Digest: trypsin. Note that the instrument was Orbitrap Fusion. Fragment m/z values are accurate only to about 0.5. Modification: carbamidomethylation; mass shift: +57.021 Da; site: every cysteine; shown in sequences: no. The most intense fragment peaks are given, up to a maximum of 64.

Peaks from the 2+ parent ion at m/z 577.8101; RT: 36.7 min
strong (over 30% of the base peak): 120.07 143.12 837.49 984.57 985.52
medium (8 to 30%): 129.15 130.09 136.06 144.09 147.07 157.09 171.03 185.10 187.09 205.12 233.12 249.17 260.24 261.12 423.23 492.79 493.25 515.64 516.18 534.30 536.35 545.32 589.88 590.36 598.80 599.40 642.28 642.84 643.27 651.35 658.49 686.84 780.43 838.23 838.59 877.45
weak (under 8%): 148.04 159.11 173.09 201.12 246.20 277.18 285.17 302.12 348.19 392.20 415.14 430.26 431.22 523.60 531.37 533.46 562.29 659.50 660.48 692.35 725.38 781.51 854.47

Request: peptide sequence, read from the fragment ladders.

In neutral form, the 2+ precursor at m/z 577.8101 has a mass of 1153.606 Da.

y series, reading in from the C-terminus, initial value water plus a proton (19.018):
y1 147.07: +128.05 = K/Q
y2 260.24: +113.17 = L/I
y3 423.23: +162.99 = Y
y4 536.35: +113.12 = L/I
y5 651.35: +115.00 = D
y6 780.43: +129.08 = E
y7 837.49: +57.06 = G
y8 984.57: +147.08 = F
MH+ - last y ion: 170.04 = possibly A + V, or G + L/I

So far the sequence reads {170.04}FGEDLYL(K/Q), with masses in place of the unread parts. Each L may be isoleucine.

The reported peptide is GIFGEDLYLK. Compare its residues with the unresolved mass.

GI accounts for the 170.04 gap (calc. 170.106).
The peptide's calculated mass is 1153.602 Da.

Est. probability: 99%
Peak labels:
- 120.07: immonium F
- 129.15: y1-H2O
- 136.06: immonium Y
- 143.12: a2
- 147.07: y1
- 171.03: b2
- 260.24: y2
- 423.23: y3
- 492.79: y8 2+
- 536.35: y4
- 651.35: y5
- 780.43: y6
- 781.51: y6 isotope
- 837.49: y7
- 877.45: b8-H2O
- 984.57: y8
- 985.52: y8 isotope